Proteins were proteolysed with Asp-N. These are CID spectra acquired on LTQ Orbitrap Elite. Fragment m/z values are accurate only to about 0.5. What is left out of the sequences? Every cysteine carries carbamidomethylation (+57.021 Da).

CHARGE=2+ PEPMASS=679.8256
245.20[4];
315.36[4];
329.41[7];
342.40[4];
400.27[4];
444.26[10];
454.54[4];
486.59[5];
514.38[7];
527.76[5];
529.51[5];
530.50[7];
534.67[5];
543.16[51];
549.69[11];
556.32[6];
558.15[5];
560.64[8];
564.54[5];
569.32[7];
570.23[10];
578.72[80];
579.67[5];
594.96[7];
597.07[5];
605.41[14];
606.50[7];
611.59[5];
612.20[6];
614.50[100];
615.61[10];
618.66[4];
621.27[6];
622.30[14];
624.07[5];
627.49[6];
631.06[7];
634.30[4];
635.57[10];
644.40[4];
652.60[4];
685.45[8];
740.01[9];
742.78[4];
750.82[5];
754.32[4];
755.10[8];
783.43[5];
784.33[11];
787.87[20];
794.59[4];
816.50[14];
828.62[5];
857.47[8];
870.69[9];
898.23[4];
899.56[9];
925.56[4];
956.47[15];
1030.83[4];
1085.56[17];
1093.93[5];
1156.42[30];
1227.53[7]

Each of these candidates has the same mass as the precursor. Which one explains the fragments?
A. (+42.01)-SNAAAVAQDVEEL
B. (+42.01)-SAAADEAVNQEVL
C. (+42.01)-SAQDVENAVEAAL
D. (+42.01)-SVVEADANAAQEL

C, which is (+42.01)-SAQDVENAVEAAL. The b and y ions that match come to 6 for A, 1 for B, 10 for C and 3 for D.

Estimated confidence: 0.99
Annotated peaks: 444.26 = b4 | 543.16 = b5 | 644.40 = a6 | 816.50 = y8 | 857.47 = b8 | 956.47 = b9 | 1085.56 = b10 | 1227.53 = b12